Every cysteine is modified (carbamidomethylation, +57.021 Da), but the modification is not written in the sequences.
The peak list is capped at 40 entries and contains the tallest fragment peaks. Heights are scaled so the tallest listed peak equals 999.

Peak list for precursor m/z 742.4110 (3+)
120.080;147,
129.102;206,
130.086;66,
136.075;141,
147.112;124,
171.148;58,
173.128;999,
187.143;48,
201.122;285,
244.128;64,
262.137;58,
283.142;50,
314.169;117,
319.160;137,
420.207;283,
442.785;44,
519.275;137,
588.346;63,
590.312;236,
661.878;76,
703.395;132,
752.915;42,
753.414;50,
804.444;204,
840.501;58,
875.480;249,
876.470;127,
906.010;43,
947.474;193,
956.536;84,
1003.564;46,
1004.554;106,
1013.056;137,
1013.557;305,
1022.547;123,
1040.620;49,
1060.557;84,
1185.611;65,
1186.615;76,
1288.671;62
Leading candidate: TVNTKRVIQYFATIAVTGDK [confident, 99%]
PTMs: none | Monoisotopic mass: 2224.2216 Da | Share of listed intensity explained: 77% | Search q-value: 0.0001 | Measured neutral mass: 2224.211 Da | Stretches of unproven order: T1-V2, N3-Q9
Fragment annotation: 120.080 [immonium F]; 129.102 [y1-H2O]; 130.086 [y1-NH3]; 136.075 [immonium Y]; 147.112 [y1]; 173.128 [a2]; 201.122 [b2]; 244.128 [y2-H2O]; 262.137 [y2]; 319.160 [y3]; 420.207 [y4]; 519.275 [y5]; 590.312 [y6]; 703.395 [y7]; 752.915 [b13-H2O(2+)]; 753.414 [b13-H2O(2+) 13C]; 804.444 [y8]; 875.480 [y9]; 1013.056 [y18(2+)]; 1013.557 [y18(2+) 13C]; 1022.547 [y10]; 1040.620 [b9]; 1185.611 [y11]; 1186.615 [y11 13C]

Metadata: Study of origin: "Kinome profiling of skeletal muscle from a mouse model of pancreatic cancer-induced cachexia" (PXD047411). Biological source: Mus musculus. The study examines how pancreatic cancer-induced cachexia changes the active kinome of skeletal muscle. Mice received orthotopic pancreatic cancer cells or a sham surgery. Quadriceps muscle was collected when tumour-bearing mice showed cachexia and was profiled by kinase inhibitor bead enrichment and LC-MS/MS. The digest was prepared with trypsin. The peptide ions were fragmented by HCD; the mass spectrometer was Q Exactive HF.